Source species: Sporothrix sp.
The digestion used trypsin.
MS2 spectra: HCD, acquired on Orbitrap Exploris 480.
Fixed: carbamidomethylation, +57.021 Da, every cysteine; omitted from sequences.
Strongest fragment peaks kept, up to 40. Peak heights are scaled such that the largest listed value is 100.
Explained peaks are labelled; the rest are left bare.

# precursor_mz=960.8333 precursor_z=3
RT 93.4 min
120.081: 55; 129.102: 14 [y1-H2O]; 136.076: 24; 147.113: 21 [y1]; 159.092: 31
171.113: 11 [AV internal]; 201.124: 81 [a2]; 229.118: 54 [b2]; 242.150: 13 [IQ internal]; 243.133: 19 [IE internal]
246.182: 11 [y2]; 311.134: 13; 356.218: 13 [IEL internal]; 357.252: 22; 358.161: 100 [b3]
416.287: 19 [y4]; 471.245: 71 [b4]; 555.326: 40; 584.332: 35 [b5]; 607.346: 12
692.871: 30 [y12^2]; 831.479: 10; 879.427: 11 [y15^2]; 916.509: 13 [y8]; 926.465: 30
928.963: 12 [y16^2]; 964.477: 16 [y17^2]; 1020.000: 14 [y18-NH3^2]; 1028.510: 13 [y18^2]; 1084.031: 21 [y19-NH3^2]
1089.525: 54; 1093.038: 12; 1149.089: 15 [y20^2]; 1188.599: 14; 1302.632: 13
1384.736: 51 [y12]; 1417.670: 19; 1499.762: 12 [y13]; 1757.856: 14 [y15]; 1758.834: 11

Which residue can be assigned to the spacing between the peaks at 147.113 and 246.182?
Gap: 99.069 | Match: valine (V) | Residue mass: 99.068

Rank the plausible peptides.
DIELLIQQAVEEDPELEKQEDGLVK - 99%

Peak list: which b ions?
b2, b3, b4 and b5.

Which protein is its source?
Microtubule integrity protein mal3 (BIM1, A0ABP0CNR9, Sporothrix eucalyptigena), residues 188 to 212; number of other genes with the same peptide: 1.

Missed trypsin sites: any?
1, namely after K18.

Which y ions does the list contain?
y1, y2, y4, y8, y12, y13, y15, y16, y17, y18 and y20.